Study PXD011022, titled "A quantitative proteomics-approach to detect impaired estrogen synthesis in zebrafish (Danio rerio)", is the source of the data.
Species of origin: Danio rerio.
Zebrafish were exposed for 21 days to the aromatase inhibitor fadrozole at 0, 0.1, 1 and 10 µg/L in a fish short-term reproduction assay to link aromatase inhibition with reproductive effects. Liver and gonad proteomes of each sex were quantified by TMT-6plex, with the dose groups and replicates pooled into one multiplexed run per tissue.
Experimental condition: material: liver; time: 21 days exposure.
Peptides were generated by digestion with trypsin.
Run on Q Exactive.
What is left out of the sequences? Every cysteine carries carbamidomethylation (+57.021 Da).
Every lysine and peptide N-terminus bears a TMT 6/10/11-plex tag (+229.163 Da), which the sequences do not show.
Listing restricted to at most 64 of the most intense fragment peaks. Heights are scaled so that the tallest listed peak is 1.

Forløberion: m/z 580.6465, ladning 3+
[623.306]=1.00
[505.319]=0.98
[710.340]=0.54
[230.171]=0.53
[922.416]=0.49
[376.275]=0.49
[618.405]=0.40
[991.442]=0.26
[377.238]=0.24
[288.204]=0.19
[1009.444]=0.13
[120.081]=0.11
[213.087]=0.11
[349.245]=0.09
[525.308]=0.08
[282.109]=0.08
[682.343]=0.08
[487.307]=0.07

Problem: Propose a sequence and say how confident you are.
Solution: FMDSPDSLIEK (near certain)

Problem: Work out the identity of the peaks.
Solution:
- 376.275: y1
- 505.319: y2
- 618.405: y3
- 682.343: y10++
- 377.238: b1
- 623.306: b3
- 710.340: b4
- 922.416: b6
- 1009.444: b7
- 487.307: y2-H2O
- 991.442: b7-H2O
- 349.245: a1
- 213.087: int(PD)
- 120.081: imm F
- 230.171: intact tag

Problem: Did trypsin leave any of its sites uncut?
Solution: The peptide contains none.

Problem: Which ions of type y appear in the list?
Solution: y1, y2, y3 and y10.

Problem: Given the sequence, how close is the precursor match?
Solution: The calculated m/z comes out at 580.6478, for an error of -2.3 ppm.